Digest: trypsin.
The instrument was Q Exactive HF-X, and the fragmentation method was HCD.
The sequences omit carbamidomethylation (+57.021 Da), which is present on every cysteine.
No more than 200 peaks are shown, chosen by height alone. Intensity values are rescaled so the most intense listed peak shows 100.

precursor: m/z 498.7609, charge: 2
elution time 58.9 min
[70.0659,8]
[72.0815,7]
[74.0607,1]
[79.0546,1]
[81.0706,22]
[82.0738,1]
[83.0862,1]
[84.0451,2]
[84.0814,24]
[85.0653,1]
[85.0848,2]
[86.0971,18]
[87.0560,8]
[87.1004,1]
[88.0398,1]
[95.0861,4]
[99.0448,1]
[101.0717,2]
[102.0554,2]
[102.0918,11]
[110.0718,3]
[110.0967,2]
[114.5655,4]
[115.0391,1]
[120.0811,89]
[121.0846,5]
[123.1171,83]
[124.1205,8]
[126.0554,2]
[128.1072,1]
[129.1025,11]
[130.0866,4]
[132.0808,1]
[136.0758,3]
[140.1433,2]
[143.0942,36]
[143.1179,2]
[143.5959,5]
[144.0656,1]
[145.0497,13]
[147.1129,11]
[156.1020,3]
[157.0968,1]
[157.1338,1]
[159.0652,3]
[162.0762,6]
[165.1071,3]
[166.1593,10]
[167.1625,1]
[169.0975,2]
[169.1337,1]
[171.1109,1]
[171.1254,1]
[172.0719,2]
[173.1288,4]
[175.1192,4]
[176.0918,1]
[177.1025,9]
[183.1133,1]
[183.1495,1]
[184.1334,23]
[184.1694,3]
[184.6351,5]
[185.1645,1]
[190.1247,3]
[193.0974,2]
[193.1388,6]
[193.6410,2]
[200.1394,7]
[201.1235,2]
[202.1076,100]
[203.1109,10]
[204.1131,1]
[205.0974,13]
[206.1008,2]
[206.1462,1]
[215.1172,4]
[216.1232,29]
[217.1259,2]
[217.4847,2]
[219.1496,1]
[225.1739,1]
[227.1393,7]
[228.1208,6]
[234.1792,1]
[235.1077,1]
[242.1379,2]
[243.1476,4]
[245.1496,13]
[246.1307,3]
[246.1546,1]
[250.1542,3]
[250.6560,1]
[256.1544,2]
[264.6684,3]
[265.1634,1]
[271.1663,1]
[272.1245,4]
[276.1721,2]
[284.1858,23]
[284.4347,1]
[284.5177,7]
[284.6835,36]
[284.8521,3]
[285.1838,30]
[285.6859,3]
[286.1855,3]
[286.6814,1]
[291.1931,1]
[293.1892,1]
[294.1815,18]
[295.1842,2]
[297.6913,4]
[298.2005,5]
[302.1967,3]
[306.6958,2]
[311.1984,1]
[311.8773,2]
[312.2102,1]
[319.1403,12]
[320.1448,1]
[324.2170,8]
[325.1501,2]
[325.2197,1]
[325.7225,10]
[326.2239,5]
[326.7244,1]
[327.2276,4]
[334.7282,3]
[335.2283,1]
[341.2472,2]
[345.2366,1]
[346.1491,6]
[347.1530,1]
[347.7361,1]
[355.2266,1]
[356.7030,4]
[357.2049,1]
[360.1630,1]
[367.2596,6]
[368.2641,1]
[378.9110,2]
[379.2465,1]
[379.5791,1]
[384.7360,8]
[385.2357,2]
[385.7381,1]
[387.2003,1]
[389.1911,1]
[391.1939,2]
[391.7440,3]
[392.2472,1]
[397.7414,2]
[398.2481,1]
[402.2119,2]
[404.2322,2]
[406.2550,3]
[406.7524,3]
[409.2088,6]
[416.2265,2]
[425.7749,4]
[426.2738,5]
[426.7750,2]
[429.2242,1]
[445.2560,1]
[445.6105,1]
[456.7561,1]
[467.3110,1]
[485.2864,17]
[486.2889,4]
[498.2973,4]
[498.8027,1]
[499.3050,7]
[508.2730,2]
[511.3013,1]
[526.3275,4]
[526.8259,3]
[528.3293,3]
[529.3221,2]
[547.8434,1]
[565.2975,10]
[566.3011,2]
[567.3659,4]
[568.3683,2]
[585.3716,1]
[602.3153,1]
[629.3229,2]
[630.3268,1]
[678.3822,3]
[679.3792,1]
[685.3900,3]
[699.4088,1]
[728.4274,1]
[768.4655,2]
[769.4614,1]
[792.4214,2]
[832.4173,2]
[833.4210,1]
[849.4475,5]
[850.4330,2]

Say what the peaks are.
y1 (147.1129) | y2 (294.1815) | y3 (409.2088) | y4 (508.2730) | y5 (565.2975) | y6 (678.3822) | y7 (792.4214) | y8 (849.4475) | b2 (205.0974) | b3 (319.1403) | y1-H2O (129.1025) | y1-NH3 (130.0866) | y2-H2O (276.1721) | y3-H2O (391.1939) | y4-NH3^2 (246.1307) | y8-NH3 (832.4173) | y8-H2O^2 (416.2265) | a2 (177.1025) | GVD internal (272.1245) | immonium V (72.0815) | immonium K-NH3 (84.0814) | immonium L/I (86.0971) | immonium N (87.0560) | immonium D (88.0398) | immonium F (120.0811) | immonium K-NH3 M+1 (85.0848) | immonium L/I M+1 (87.1004) | immonium F M+1 (121.0846) | b2 M+1 (206.1008) | y2 M+1 (295.1842) | b3 M+1 (320.1448) | y5 M+1 (566.3011) | y6 M+1 (679.3792) | y8-NH3 M+1 (833.4210)

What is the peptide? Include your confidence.
FGNLGVDFK
Match probability: 0.99
Also possible: none

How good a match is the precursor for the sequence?
Calculated m/z: 498.7611; error: -0.4 ppm.

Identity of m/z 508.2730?
The peak at m/z 508.2730 comes from y4, that is, the last 4 residues (VDFK), charge 1+.

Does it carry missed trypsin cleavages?
No site was missed.

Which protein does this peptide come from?
UDP-sulfoquinovose synthase, plastid (Esi_0076_0039, D8LSQ1), residues 431 to 439.